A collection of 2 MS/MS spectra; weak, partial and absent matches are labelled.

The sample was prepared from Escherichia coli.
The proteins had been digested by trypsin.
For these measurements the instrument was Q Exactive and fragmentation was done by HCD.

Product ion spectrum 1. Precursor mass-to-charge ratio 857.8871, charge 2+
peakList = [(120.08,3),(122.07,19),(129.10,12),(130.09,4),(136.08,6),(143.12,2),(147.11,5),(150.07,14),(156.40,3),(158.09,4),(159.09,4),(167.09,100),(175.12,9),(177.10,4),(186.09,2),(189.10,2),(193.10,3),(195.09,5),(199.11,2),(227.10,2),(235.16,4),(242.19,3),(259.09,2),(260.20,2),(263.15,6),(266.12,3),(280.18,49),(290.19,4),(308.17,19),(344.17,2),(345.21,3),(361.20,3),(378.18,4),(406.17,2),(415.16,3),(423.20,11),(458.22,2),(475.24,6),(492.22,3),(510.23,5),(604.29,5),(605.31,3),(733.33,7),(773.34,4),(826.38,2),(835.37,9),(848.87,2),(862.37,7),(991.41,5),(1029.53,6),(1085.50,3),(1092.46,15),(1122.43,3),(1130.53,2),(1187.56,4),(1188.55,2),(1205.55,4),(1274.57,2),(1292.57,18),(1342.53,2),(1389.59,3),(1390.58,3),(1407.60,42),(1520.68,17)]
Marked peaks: 158.09 y1-NH3, 159.09 immonium W, 167.09 a1, 175.12 y1, 195.09 b1, 259.09 EE internal, 280.18 a2, 308.17 b2, 344.17 y2-NH3, 361.20 y2, 423.20 b3, 458.22 y3-NH3, 475.24 y3, 492.22 b4-H2O, 510.23 b4, 604.29 y4, 605.31 b5-H2O, 733.33 y5, 848.87 prec-H2O^2, 862.37 y6, 991.41 y7, 1092.46 y8, 1205.55 y9, 1274.57 y10-H2O, 1292.57 y10, 1389.59 y11-H2O, 1390.58 y11-NH3, 1407.60 y11, 1520.68 y12
Best match: (+57.02)-HIDSLTEEEENWR
ID confidence: 0.60
Also possible: H(+57.02)IDSLTEEEENWR (0.30)
The doubt is over which residue is modified.
Measured neutral mass: 1713.760 Da

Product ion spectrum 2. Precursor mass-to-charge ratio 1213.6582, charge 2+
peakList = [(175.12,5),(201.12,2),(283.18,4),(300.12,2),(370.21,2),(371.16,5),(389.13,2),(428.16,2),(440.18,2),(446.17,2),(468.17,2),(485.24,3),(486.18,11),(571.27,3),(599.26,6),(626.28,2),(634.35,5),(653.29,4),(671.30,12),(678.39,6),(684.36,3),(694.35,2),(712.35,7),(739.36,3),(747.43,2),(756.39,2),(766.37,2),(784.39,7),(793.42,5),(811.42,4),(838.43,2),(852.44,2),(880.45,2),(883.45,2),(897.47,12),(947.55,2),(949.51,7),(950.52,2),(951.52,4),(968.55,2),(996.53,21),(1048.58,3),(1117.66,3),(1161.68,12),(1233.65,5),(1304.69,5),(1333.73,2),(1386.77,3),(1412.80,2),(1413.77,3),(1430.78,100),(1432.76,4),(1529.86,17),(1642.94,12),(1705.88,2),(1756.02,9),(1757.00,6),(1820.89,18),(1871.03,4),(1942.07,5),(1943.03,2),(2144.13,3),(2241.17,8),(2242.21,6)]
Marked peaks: 175.12 y1, 201.12 IS internal, 283.18 b2, 300.12 PSD internal, 370.21 b3, 371.16 PSDA internal, 389.13 SDAD internal, 485.24 b4, 486.18 PSDAD internal, 571.27 PGDTIS internal, 634.35 y6, 653.29 b6-H2O, 671.30 b6, 747.43 y7, 756.39 a7, 766.37 b7-H2O, 784.39 b7, 880.45 b8-NH3, 897.47 b8, 947.55 y9, 968.55 a9, 996.53 b9, 1161.68 y11, 1333.73 y13, 1413.77 y14-NH3, 1430.78 y14, 1529.86 y15, 1642.94 y16, 1756.02 y17, 1871.03 y18, 1942.07 y19, 2144.13 y21, 2241.17 y22
Best match: (+57.02)-KPSDADILVPGDTISLIGTTSLR
ID confidence: 0.75
Also possible: K(+57.02)PSDADILVPGDTISLIGTTSLR (0.10)
The doubt is over which residue is modified.
Measured neutral mass: 2425.302 Da